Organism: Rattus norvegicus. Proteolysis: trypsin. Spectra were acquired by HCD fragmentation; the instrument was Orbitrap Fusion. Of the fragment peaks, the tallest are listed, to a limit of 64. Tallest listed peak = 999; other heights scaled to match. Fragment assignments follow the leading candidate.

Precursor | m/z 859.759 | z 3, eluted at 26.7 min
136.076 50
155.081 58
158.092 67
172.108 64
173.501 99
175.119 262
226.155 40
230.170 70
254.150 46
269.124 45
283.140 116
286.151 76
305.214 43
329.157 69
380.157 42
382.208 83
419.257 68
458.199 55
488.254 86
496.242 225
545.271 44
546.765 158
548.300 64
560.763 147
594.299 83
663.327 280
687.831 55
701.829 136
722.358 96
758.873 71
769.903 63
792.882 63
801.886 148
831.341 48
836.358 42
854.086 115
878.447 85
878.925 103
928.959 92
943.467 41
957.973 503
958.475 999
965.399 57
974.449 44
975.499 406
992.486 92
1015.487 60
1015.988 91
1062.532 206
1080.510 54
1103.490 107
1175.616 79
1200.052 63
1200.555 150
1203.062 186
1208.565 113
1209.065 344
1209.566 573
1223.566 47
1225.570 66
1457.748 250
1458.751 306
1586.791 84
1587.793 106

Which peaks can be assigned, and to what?
136.08 = imm. Y, 155.08 = int(PG), 158.09 = y1-NH3, 175.12 = y1, 254.15 = int(PGV), 283.14 = int(PGQ), 286.15 = y2-NH3, 305.21 = tag ion, 329.16 = int(DGR), 382.21 = int(PGVQ), 419.26 = b1, 458.20 = int(EDGR), 488.25 = y8(2+), 496.24 = b6(2+), 545.27 = int(PGVQY), 548.30 = b2, 560.76 = b7(2+), 594.30 = y4, 663.33 = b3, 701.83 = b10(2+), 722.36 = y5, 792.88 = b12-H2O(2+), 801.89 = b12(2+), 854.09 = precursor-NH3(3+), 878.45 = y7, 878.93 = b14(2+), 957.97 = y17(2+), 958.48 = y8-NH3, 974.45 = b6-NH3, 975.50 = y8, 992.49 = b16(2+), 1015.49 = y18(2+), 1015.99 = y18(2+) iso1, 1062.53 = y9, 1103.49 = b7-NH3, 1175.62 = y10, 1200.56 = b8-NH3, 1457.75 = y13, 1458.75 = y13 iso1, 1586.79 = y14, 1587.79 = y14 iso1

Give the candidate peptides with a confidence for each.
[TMTpro]-NEDGRDEPGQLSPGVQYQQR
Conf.: firm, 99%

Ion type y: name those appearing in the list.
y1, y4, y5, y7, y8, y9, y10, y13, y14, y17 and y18.

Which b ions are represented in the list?
b1, b2, b3, b6, b7, b10, b12, b14 and b16.

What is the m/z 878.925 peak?
The ion b14(2+) gives the peak at m/z 878.925; it corresponds to the first 14 residues (NEDGRDEPGQLSPG), charge 2+.

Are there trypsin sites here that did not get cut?
1, C-terminal to R5.